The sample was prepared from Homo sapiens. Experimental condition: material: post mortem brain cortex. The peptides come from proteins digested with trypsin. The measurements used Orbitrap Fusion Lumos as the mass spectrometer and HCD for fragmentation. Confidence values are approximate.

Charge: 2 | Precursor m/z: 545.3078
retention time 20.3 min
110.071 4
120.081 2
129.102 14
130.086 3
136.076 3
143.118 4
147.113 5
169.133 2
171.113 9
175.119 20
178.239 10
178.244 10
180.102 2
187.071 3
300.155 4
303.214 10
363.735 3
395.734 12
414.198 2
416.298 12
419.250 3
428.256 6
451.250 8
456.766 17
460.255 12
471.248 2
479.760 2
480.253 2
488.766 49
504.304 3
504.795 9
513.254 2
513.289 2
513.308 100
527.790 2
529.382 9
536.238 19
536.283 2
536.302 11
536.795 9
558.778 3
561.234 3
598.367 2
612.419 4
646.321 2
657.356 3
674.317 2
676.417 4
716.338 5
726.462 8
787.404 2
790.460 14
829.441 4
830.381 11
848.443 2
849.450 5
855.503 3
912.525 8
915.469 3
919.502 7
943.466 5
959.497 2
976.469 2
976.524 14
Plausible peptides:
1. LGENM(+15.99)ILKR (prob. 99%)
Modifications: oxidation on M5
Formula: C46H84N14O14S
Error: -0.2 ppm
Explained intensity: 73%
Backbone bonds with an ion: 8 of 8
Protein match: Elongation factor Ts, mitochondrial (TSFM, P43897)
Location: 193-201
Measured neutral mass: 1088.601 Da
Ion assignments:
143.118: a2
171.113: b2
175.119: y1
187.071: int(GE)
300.155: b3
303.214: y2
363.735: y6-CH4SO++
395.734: y6++
414.198: b4
416.298: y3
428.256: y7-CH4SO++
451.250: y7-H2O++
456.766: y8-CH4SO++
460.255: y7++
479.760: y8-H2O++
480.253: y8-NH3++
488.766: y8++
513.308: parent-CH4SO++
529.382: y4
536.302: parent-H2O++
536.795: parent-NH3++
561.234: b5
612.419: y5-CH4SO
646.321: a6
674.317: b6
676.417: y5
726.462: y6-CH4SO
787.404: b7
790.460: y6
855.503: y7-CH4SO
912.525: y8-CH4SO
919.502: y7
959.497: y8-NH3
976.524: y8